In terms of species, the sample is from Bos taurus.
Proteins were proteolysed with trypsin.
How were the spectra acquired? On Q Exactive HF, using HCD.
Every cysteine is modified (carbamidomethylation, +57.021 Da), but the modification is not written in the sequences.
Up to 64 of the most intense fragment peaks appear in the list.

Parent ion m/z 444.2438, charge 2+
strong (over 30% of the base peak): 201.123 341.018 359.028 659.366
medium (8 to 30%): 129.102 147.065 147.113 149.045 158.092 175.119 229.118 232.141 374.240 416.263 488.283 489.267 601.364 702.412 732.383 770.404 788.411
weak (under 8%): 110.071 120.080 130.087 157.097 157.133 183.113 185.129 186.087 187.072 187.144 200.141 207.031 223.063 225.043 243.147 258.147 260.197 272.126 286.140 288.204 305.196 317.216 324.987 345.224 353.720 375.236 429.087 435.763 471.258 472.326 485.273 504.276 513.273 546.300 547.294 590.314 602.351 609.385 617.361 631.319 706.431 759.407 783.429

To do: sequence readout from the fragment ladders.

Precursor neutral mass is 886.473 Da (m/z 444.2438, charge state 2+).

y ions read from the C-terminal end; the starting point is water plus a proton (19.018):
y1 147.113: +128.095 = K
y2 260.197: +113.084 = L/I
y3 317.216: +57.019 = G
y4 374.240: +57.024 = G
y5 489.267: +115.027 = D
y6 602.351: +113.084 = L/I
y7 659.366: +57.015 = G
y8 788.411: +129.045 = E
Remaining mass between the last y ion and MH+: 99.07 = V

The b ions, taken from the N-terminus, build up from a proton (1.007):
b2 229.118: +228.111 = tentatively D + L/I, or E + V, or M + P, order unknown
b3 286.140: +57.022 = G

The assignment is VEGLDGGLK, and calculation gives its mass as 886.476 Da. The ladders do not distinguish L from I.

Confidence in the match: 0.99
Labelled peaks: 147.113: y1, 260.197: y2, 317.216: y3, 374.240: y4, 489.267: y5, 602.351: y6, 659.366: y7, 788.411: y8, 229.118: b2, 286.140: b3, 129.102: y1-H2O, 130.087: y1-NH3, 471.258: y5-H2O, 770.404: y8-H2O, 201.123: a2, 258.147: a3